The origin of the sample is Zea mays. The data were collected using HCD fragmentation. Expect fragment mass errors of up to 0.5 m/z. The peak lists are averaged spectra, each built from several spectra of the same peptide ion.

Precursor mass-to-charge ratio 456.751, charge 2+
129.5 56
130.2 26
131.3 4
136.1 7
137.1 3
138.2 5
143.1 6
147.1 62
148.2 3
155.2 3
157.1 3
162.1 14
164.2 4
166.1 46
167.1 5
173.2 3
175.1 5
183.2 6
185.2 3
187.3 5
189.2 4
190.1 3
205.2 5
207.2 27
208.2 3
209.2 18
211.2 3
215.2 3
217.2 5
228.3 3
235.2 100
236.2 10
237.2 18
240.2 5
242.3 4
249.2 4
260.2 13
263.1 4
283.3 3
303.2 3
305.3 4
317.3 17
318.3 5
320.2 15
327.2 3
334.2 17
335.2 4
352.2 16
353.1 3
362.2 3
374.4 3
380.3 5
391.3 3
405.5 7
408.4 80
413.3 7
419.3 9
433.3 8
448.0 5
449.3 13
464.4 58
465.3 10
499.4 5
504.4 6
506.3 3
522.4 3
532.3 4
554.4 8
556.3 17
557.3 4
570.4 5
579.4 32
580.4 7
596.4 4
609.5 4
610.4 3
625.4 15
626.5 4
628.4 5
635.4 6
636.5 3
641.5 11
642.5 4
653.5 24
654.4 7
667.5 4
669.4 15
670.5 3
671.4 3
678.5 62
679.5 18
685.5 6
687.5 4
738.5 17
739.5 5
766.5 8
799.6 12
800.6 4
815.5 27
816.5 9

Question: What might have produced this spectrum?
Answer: PHVDFGLK (very strong)

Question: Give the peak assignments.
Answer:
- y1, 147.1
- y2, 260.2
- y3, 317.3
- y4, 464.4
- y5, 579.4
- y6, 678.5
- y7, 815.5
- y7²⁺, 408.4
- b2, 235.2
- b3, 334.2
- b4, 449.3
- b5, 596.4
- b6, 653.5
- b7, 766.5
- y2-H2O, 242.3
- b2-H2O, 217.2
- b6-H2O, 635.4
- a2, 207.2
- a7, 738.5
- y4 M+1, 465.3
- y5 M+1, 580.4
- b6-H2O M+1, 636.5
- b6 M+1, 654.4
- y6 M+1, 679.5
- y7 M+1, 816.5

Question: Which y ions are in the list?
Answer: y1, y2, y3, y4, y5, y6 and y7.

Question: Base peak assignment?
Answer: The peak at m/z 235.2 is assigned to b2, which represents the first 2 residues (PH), charge 1+.

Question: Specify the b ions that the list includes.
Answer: b2, b3, b4, b5, b6 and b7.

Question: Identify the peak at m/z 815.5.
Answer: m/z 815.5 is identified as y7, representing the last 7 residues (HVDFGLK), charge 1+.